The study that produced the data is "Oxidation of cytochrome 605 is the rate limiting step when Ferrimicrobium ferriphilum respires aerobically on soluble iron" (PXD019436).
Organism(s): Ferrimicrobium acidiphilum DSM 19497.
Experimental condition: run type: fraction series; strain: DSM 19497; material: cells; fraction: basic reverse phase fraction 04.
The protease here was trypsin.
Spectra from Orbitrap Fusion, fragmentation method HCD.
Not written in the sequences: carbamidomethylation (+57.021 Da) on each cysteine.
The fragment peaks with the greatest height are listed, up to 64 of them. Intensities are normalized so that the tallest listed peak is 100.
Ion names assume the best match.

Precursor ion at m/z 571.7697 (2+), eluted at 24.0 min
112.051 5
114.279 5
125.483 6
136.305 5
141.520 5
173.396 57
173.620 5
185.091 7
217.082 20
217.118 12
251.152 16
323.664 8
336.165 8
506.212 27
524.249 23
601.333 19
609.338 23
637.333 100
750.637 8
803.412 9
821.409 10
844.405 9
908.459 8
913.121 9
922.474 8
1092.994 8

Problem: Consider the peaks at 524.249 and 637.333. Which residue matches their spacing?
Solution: The step is 113.084; leucine or isoleucine (L/I) has residue mass 113.084 and matches it.

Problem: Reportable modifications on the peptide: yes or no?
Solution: None to report.

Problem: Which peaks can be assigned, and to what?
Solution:
mz,ion
185.091,internal PS
217.082,y2-H2O+
251.152,b2+
506.212,y5+
524.249,b5+
609.338,a6+
637.333,b6+
803.412,b8-H2O+
908.459,b9+

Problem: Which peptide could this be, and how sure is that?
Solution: HITDGLPSSES (0.99)